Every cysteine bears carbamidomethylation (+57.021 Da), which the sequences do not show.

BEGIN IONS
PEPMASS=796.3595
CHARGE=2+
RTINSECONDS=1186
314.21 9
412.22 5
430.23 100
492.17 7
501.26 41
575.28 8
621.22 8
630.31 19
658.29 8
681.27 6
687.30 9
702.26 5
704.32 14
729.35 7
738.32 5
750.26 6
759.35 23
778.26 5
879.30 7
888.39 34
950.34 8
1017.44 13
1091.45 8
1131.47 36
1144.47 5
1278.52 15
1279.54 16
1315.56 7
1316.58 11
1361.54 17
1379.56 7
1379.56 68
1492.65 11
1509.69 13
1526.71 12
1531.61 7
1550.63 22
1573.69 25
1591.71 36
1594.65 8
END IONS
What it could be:
1. VITM[Oxidation]NEEEEAPEGK (very high, 99%)
Mods: oxidation on M4 | Molecular formula: C65H106N16O28S | Bond coverage: 10 of 13 | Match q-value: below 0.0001 | Observed mass: 1590.704 Da | Residues the ladder does not order: P11-K14
Explained peaks: {"b3": 314.21, "y4-H2O": 412.22, "y4": 430.23, "internal TM[Oxidation]NE": 492.17, "y5": 501.26, "b5": 575.28, "y6": 630.31, "y12-H2O 2+": 681.27, "b6-NH3": 687.30, "b6": 704.32, "y13-NH3 2+": 738.32, "y7": 759.35, "y8": 888.39, "y9": 1017.44, "b9": 1091.45, "y10": 1131.47, "b10-H2O": 1144.47, "y11": 1278.52, "y12-CH4SO": 1315.56, "y12-H2O": 1361.54, "y12": 1379.56, "y13": 1492.65, "prec": 1591.71}

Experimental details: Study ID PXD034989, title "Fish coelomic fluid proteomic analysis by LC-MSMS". Digest: trypsin. Which instrument? timsTOF Pro.